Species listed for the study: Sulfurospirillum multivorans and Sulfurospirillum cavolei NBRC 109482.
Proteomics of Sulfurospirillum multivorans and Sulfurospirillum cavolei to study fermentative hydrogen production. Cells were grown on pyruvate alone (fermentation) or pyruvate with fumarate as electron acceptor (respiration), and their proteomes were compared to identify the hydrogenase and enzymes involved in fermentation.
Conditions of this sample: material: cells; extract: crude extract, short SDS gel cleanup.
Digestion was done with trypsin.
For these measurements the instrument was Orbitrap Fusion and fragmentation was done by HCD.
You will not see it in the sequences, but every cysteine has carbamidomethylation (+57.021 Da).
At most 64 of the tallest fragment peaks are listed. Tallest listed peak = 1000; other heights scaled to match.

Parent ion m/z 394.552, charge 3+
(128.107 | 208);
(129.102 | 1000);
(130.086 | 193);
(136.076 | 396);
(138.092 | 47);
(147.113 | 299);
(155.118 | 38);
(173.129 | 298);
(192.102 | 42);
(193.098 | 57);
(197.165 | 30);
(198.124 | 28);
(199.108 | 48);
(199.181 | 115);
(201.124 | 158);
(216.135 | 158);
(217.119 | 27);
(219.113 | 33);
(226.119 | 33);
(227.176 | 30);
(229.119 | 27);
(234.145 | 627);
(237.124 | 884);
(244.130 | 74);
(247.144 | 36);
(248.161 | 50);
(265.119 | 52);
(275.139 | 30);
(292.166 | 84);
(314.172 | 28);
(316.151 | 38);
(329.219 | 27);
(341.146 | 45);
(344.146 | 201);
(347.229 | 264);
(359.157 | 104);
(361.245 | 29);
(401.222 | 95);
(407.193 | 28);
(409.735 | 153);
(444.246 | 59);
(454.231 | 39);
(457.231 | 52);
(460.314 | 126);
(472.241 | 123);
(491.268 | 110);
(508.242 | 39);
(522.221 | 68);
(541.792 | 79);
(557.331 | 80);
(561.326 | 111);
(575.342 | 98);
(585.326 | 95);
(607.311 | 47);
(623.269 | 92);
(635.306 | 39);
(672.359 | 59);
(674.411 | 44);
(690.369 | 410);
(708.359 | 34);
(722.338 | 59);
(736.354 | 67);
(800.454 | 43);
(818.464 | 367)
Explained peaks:
  147.113 y1
  234.145 y2
  347.229 y3
  460.314 y4
  575.342 y5
  690.369 y6
  818.464 y7
  409.735 y7²⁺
  491.268 y8²⁺
  541.792 y9²⁺
  201.124 b2
  607.311 b5
  722.338 b6
  129.102 y1-H2O
  130.086 y1-NH3
  216.135 y2-H2O
  217.119 y2-NH3
  329.219 y3-H2O
  557.331 y5-H2O
  672.359 y6-H2O
  800.454 y7-H2O
  401.222 y7-NH3²⁺
  173.129 a2
  199.181 internal-IL-CO
  227.176 internal-IL
  229.119 internal-DI
  237.124 internal-TY-CO
  244.130 internal-KD
  265.119 internal-TY
  292.166 internal-YK
  344.146 internal-DDI
  359.157 internal-KDD
  407.193 internal-YKD
  457.231 internal-DDIL
  472.241 internal-KDDI
  508.242 internal-TYKD
  522.221 internal-YKDD
  136.076 imm Y
Match: VTYKDDILSK
Probability correct: 99%
Could also be: none close
Modified residues: none; Chemical formula: C53H88N12O18; Calculated monoisotopic mass: 1180.6340 Da; Matched intensity: 83%; Bond coverage: 9 of 9; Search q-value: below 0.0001; Order not shown by the fragments: none